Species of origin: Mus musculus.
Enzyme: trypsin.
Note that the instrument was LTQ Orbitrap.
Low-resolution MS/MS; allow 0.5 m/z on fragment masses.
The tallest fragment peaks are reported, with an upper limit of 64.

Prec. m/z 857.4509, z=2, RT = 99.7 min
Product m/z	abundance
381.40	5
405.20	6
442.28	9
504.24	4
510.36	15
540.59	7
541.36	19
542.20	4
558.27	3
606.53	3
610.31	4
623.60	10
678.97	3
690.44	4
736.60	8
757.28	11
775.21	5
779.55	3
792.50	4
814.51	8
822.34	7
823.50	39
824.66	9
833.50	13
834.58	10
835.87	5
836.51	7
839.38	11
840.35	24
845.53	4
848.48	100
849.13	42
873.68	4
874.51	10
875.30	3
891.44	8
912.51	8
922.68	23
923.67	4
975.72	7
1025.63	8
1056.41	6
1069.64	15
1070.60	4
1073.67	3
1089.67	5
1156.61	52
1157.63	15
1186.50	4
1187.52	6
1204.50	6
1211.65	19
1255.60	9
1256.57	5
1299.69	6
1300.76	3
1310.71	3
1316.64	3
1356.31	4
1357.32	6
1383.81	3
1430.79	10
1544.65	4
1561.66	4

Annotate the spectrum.
* 381.40 = y3+ +DLK(+6.02)
* 510.36 = y4+ +E
* 623.60 = y5+ +I
* 736.60 = y6+ +L
* 823.50 = y7+ +S
* 922.68 = y8+ +V
* 1069.64 = y9+ +F
* 1156.61 = y10+ +S
* 1255.60 = y11+ +V
* 1383.81 = y12+ +Q
* 558.27 = b5+
* 792.50 = b7+ +SF
* 891.44 = b8+ +V
* 1204.50 = b11+ +SLI
* 1561.66 = b14+ +EDL
* 442.28 = b4-NH3+
* 541.36 = b5-NH3+
* 775.21 = b7-NH3+
* 874.51 = b8-NH3+
* 1073.67 = b10-H2O+
* 1186.50 = b11-H2O+
* 1187.52 = b11-NH3+
* 1316.64 = b12-NH3+
* 1430.79 = b13-H2O+
* 1544.65 = b14-NH3+
* 848.48 = p-H2O++
* 542.20 = b5-NH3+ 13C
* 824.66 = y7+ 13C
* 923.67 = y8+ 13C
* 1070.60 = y9+ 13C
* 1157.63 = y10+ 13C
* 1256.57 = y11+ 13C

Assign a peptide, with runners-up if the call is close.
QSDQVSFVSLIEDLK(+6.02)
Assignment confidence: very high

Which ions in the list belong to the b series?
b5, b7, b8, b11 and b14.

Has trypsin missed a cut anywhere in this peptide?
No missed cleavages.